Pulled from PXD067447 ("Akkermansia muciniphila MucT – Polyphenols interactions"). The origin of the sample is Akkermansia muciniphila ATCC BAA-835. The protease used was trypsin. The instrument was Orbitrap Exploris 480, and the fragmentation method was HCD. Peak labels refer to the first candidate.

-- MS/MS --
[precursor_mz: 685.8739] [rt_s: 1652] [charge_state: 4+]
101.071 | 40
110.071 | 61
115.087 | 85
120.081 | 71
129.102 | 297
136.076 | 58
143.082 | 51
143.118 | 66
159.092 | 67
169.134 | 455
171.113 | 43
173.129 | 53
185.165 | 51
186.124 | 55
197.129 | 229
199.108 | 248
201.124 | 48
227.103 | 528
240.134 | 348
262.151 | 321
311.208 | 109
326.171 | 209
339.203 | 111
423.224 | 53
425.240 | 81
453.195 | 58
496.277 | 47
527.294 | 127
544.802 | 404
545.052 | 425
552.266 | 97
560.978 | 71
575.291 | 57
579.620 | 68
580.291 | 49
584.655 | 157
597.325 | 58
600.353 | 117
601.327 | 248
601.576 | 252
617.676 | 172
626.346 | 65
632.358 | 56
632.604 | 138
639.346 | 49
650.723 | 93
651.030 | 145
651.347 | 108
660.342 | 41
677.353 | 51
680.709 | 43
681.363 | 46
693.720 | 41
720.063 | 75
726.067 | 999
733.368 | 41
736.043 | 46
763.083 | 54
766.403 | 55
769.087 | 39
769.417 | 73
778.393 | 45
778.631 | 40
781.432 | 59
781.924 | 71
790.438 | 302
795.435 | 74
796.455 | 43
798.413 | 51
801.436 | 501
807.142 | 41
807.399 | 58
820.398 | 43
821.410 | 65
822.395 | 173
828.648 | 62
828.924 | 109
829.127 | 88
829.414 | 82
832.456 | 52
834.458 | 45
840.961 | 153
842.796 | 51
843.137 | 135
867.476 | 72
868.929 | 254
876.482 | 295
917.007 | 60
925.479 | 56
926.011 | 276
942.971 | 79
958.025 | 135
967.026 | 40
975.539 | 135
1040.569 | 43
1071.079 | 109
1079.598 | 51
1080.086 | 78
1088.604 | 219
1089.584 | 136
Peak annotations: 262.151 is y2 +SR | 600.353 is y11(2+) | 790.438 is y15(2+) | 527.294 is y15(3+) | 840.961 is y16(2+) +T | 560.978 is y16(3+) | 876.482 is y17(2+) +A | 584.655 is y17(3+) | 926.011 is y18(2+) +V | 617.676 is y18(3+) | 975.539 is y19(2+) +V | 693.720 is y20(3+) +E | 1088.604 is y21(2+) +P | 726.067 is y21(3+) | 769.087 is y22(3+) +E | 801.436 is y23(3+) +P | 834.458 is y24(3+) +V | 143.082 is b2 +AA | 240.134 is b3 +P | 339.203 is b4 +V | 781.432 is y15-H2O(2+) | 781.924 is y15-NH3(2+) | 832.456 is y16-NH3(2+) | 867.476 is y17-H2O(2+) | 917.007 is y18-H2O(2+) | 967.026 is y19-NH3(2+) | 1079.598 is y21-H2O(2+) | 1080.086 is y21-NH3(2+) | 115.087 is a2 | 311.208 is a4 | 143.118 is internal VA-CO | 169.134 is internal PV-CO | 171.113 is internal VA | 197.129 is internal PV | 199.108 is internal TP | 227.103 is internal PE | 326.171 is internal VPE | 423.224 is internal PVPE | 425.240 is internal PEVV | 453.195 is internal PEPE | 496.277 is internal PEVVA | 552.266 is internal PEPEV | 597.325 is internal PEVVAT | 769.417 is y22(3+)+i
Leading candidate: AAPVPEPEVVATPPADAGRGLIRVDSR
Estimated confidence: 0.99
Mods: none; Chemical formula: C119H198N36O38; Share of listed intensity explained: 58%; Bond coverage: 13 of 26; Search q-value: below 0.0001; Taxon: Akkermansia muciniphila